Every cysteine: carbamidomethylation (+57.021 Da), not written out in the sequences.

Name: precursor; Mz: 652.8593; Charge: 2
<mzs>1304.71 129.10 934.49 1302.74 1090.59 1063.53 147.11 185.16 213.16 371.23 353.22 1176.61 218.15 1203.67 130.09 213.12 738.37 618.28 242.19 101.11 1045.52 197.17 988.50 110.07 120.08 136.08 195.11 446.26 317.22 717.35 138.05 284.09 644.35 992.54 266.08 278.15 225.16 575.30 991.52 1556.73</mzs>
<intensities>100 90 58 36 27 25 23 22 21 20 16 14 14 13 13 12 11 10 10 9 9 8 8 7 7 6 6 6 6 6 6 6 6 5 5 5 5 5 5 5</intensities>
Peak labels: 101.11 a1, 129.10 y1-H2O, 130.09 y1-NH3, 136.08 Y immonium, 147.11 y1, 218.15 y2, 225.16 b2-NH3, 242.19 b2, 317.22 y3, 353.22 b3-H2O, 371.23 b3, 446.26 y4, 575.30 y5, 618.28 internal-PVYEE, 644.35 precursor-NH3^2, 717.35 internal-PVYEEV, 738.37 y6, 934.49 y8, 988.50 b8, 1045.52 y9-H2O, 1063.53 y9, 1176.61 y10, 1304.71 precursor
First choice: KLEPVYEEVAK
Confidence: 99%
Alternatives: nothing close
Chemical formula: C60H97N13O19 | Precursor error: +1.3 ppm | Intensity explained: 71% | Backbone bonds with an ion: 9 of 10 | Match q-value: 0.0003 | Precursor neutral mass: 1303.704 Da | Order not shown by the fragments: P4-V5

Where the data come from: The sample analysed here came from Nematostella vectensis. Proteolysis was carried out with trypsin. Acquired on Q Exactive. These are deconvoluted peaks, so an ion of higher charge, the precursor included, can appear at its 1+ m/z.